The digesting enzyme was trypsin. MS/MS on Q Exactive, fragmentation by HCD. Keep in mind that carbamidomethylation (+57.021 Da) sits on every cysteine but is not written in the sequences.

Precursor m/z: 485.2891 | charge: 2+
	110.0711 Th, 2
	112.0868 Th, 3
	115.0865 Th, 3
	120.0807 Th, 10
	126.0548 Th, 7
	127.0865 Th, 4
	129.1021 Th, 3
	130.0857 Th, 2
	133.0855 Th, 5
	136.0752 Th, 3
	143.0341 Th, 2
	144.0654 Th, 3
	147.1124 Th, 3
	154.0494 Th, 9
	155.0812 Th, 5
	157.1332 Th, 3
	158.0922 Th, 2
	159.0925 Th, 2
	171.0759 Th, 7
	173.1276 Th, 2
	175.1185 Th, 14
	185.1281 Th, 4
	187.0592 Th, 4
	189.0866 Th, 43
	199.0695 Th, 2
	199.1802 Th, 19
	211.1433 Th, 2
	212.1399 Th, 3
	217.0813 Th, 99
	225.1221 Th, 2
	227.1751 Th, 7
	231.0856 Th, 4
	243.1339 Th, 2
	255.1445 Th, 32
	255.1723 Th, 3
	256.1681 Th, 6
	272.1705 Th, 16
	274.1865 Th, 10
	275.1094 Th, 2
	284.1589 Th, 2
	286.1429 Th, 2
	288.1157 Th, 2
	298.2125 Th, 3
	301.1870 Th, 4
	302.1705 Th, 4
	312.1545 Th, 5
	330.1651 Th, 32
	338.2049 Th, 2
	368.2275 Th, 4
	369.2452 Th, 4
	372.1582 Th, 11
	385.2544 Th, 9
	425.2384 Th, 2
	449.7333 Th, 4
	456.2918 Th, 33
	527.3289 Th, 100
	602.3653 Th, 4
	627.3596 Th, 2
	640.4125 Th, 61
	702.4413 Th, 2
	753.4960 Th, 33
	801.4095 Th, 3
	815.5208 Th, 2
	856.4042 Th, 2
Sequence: SELLAALPR
Certainty: 99%
Also possible: n/a
Chemical formula: C43H76N12O13
Precursor mass error: -1.9 ppm
Matched intensity: 78%
Precursor neutral mass: 968.564 Da
Order not shown by the fragments: S1-E2
Identified fragments:
y5 527.3289
b2 217.0813
y6 640.4125
a2 189.0866
y4 456.2918
y7 753.4960
b3 330.1651
y2-NH3 255.1445
internal LL-CO 199.1802
y2 272.1705
y1 175.1185
y3 385.2544
internal LL 227.1751
b3-H2O 312.1545
internal LA 185.1281
a3 302.1705
y3-NH3 368.2275
immonium R-NH3 112.0868
internal LLA 298.2125
internal LA-CO 157.1332
internal LP 211.1433
b4-H2O 425.2384
internal EL-H2O 225.1221
b2-H2O 199.0695
internal EL 243.1339
y1-NH3 158.0922